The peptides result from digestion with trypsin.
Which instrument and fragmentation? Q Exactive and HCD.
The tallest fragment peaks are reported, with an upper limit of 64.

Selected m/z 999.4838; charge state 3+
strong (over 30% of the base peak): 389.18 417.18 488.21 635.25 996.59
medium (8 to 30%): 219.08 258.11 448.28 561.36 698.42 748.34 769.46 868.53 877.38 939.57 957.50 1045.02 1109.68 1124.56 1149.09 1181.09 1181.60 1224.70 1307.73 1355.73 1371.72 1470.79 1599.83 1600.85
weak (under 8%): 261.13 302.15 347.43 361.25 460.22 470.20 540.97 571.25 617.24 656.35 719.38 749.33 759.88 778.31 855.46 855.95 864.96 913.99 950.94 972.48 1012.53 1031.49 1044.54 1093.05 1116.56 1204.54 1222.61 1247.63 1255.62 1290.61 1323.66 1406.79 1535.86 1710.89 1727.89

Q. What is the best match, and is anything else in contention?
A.
1. QTGFAMLC[+57.0215]SSSVQEVM[+15.9949]DLGAVAHLSTIK | fairly high, 90%

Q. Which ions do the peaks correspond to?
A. 361.25 [y3]; 448.28 [y4]; 561.36 [y5]; 698.42 [y6]; 769.46 [y7]; 868.53 [y8]; 939.57 [y9]; 996.59 [y10]; 1109.68 [y11]; 1224.70 [y12]; 1371.72 [y13]; 1470.79 [y14]; 1599.83 [y15]; 1727.89 [y16]; 913.99 [y17^2]; 957.50 [y18^2]; 1044.54 [y20^2]; 1124.56 [y21^2]; 1181.09 [y22^2]; 1535.86 [y15-CH4SO]; 1710.89 [y16-NH3]; 855.46 [y16-H2O^2]; 855.95 [y16-NH3^2]; 417.18 [b4-NH3]; 488.21 [b5-NH3]; 258.11 [internal QE]; 1181.60 [y22^2 13C]

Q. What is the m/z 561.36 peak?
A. The peak at m/z 561.36 is assigned to y5, which represents the last 5 residues (LSTIK), charge 1+.

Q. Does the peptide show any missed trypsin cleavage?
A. The peptide contains none.

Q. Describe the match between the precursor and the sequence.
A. Calculated m/z: 999.4890; error: -5.3 ppm.